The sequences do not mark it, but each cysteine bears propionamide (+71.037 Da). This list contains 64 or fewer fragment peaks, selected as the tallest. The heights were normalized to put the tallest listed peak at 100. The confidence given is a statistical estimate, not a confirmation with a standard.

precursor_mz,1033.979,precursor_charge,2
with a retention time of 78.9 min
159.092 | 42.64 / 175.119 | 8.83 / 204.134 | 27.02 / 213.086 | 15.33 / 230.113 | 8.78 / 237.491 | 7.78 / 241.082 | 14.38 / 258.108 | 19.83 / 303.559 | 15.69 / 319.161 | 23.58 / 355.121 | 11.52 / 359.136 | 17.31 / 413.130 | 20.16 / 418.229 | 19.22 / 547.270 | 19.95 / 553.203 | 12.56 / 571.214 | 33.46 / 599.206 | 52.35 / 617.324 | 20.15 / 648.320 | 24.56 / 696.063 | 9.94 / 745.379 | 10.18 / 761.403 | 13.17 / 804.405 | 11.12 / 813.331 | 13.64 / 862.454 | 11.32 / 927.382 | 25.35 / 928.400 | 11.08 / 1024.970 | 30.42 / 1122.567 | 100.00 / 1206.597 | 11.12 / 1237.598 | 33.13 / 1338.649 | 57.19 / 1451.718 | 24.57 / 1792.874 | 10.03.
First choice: QEDGWLTDPYTLTEVDGK
How sure: very strong, 99%
Chemical formula: C91H135N21O34; Calculated mass: 2065.9480 Da; Explained intensity: 78%; Bonds covered: 12 of 17; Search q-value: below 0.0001; Source protein: Carnosine dipeptidase 1 (CNDP1, F1MWP9); Neutral mass: 2065.943 Da
Assignments:
mz,ion
204.134,y2+ +GK
319.161,y3+ +D
418.229,y4+ +V
547.270,y5+ +E
648.320,y6+ +T
761.403,y7+ +L
862.454,y8+ +T
1122.567,y10+ +PY
1237.598,y11+ +D
1338.649,y12+ +T
1451.718,y13+ +L
258.108,b2+ +QE
241.082,b2-NH3+
355.121,b3-H2O+
413.130,b4-NH3+
599.206,b5-NH3+
927.382,b8-H2O+
230.113,a2+
1024.970,precursor-H2O++
213.086,int DP
359.136,int DGW
159.092,imm(W)

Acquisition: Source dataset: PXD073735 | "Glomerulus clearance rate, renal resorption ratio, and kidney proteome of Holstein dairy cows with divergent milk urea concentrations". Sample organism: Bos taurus. Sample conditions: strain: German Holstein; material: kidney cortex and medulla; medium: total mixed ration, 15% crude protein. The digestion used trypsin. Data were collected on Q Exactive HF.